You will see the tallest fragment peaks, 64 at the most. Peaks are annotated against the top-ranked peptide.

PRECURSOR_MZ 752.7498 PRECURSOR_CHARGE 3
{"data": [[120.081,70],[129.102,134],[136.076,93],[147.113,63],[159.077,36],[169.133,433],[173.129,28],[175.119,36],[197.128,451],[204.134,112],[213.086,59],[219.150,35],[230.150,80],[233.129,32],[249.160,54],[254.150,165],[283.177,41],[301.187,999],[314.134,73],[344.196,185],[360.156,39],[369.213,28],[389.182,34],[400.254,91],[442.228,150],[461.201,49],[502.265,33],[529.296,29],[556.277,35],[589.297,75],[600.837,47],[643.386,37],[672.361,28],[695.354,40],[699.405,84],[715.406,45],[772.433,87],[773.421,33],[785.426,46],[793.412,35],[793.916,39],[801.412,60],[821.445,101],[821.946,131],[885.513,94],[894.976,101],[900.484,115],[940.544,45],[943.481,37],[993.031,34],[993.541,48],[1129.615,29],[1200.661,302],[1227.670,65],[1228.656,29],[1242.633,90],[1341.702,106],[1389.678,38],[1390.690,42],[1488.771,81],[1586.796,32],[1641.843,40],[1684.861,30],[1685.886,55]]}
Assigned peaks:
y1 +K 147.113
y2 +G 204.134
y3 +P 301.187
y4 +V 400.254
y5 +E 529.296
y7 +GL 699.405
y10 +GAL 940.544
y12 +PY 1200.661
y12++ 600.837
y14++ +TK 715.406
y16++ +PD 821.445
y17++ +F 894.976
y19++ +PV 993.031
b2 +AS 159.077
b4 +IP 369.213
y1-H2O 129.102
y3-H2O 283.177
b3-H2O 254.150
PV-CO internal 169.133
PV internal 197.128
PD internal 213.086
TK internal 230.150
PDT internal 314.134
PVF internal 344.196
FPD internal 360.156
PYGA internal 389.182
PDTK internal 442.228
FPDT internal 461.201
PYGAL internal 502.265
PVFPD internal 556.277
immonium F 120.081
immonium Y 136.076
y16++ isotope 821.946
y19++ isotope 993.541
Call: ASIPVFPDTKPYGALGLEVPGK (0.99)
Mods: none; Theoretical neutral mass: 2255.2202 Da; Precursor error: +3.3 ppm; Backbone bonds with an ion: 14 of 21; Protein match: Histone-lysine N-methyltransferase 2D (KMT2D, O14686); Protein's organism: Homo sapiens; Observed mass: 2255.228 Da; Stretches of unproven order: A1-S2, P7-D8, T9-K10, P11-Y12, G13-L15, G16-L17

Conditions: The material is from Homo sapiens. Recorded for this sample: clinical group: histologically normal; time: adult; material: retina; extract: basic reversed-phase peptide fractionation; method: basic reversed-phase fractionation, LTQ Orbitrap Elite; fraction: 23. Peptides were generated by digestion with trypsin. Peptide fragmentation: HCD.